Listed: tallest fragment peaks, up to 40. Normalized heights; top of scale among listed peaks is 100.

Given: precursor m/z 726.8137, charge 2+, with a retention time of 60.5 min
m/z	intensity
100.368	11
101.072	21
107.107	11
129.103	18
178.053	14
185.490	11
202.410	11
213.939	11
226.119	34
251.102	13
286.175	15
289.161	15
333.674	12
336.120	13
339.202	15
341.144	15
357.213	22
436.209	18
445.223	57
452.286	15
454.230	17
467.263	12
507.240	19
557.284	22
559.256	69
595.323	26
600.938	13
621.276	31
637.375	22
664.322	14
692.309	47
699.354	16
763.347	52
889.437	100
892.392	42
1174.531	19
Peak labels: 559.256 y10++ | 763.347 y7 | 692.309 y6 | 892.392 y8 | 621.276 y5 | 101.072 Imm-Q | 507.240 y4 | 1174.531 y11 | 699.354 y7-CH4SO | 289.161 y2 | 336.120 b3 | 251.102 a2
Putative IDs:
#1 DYGPQEAANAM[Oxidation]NR (confidence 99%)
PTMs: oxidation on M11
Molecular formula: C58H89N19O23S
Matched intensity: 41%
Cleavages seen: 8 of 12
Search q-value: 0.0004

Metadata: The biological material was derived from Saccharomyces cerevisiae. The proteins were cleaved with trypsin. The peptide ions were fragmented by HCD; the mass spectrometer was Q Exactive.